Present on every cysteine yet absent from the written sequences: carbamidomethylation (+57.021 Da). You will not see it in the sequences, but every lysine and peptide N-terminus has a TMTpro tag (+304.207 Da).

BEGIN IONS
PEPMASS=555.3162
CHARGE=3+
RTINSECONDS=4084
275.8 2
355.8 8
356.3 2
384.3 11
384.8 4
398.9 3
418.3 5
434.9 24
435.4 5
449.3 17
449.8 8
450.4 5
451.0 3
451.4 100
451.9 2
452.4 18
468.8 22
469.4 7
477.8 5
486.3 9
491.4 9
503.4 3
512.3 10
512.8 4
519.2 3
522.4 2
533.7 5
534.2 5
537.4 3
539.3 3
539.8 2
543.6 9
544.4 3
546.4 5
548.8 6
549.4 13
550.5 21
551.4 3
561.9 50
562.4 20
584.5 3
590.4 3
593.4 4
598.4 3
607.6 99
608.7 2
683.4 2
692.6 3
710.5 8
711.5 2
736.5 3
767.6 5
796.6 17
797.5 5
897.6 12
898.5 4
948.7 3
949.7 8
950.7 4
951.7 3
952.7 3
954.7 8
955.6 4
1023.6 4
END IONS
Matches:
1. FSSGITGCVK [near certain, 99%]
Mods: only the fixed ones
Molecular formula: C61[13C]14H124N14[15N]4O21S
Theoretical neutral mass: 1662.9260 Da
Precursor error: +0.4 ppm
Backbone bonds with an ion: 6 of 9
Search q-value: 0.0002
Neutral mass: 1662.927 Da
Peaks accounted for:
| m/z | ion |
|---|---|
| 384.3 | y4²⁺ |
| 434.9 | y5²⁺ |
| 449.3 | b6²⁺ |
| 451.4 | y1 |
| 468.8 | b7-H2O²⁺ |
| 477.8 | b7²⁺ |
| 491.4 | y6²⁺ |
| 550.5 | y2 |
| 551.4 | y2 13C |
| 607.6 | b9²⁺ |
| 683.4 | b4 |
| 710.5 | y3 |
| 711.5 | y3 13C |
| 767.6 | y4 |
| 796.6 | b5 |
| 797.5 | b5 13C |
| 897.6 | b6 |
| 898.5 | b6 13C |
| 954.7 | b7 |
| 955.6 | b7 13C |

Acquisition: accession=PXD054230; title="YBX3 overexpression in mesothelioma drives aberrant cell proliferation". The sample analysed here came from Homo sapiens. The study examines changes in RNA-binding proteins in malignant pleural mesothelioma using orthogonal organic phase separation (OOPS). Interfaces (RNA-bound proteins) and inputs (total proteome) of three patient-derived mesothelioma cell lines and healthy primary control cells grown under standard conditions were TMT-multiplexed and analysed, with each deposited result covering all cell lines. Experimental condition: material: cultured cells; extract: OOPS interface (RNA-bound proteins); mixed conditions: mesothelioma patient-derived cell lines 7T, 8T, 13T and healthy primary control cells. Proteins were proteolysed with trypsin. The instrument in this experiment was Orbitrap Fusion Lumos; ions were fragmented by CID. The fragment scans are low resolution (about ±0.5 m/z).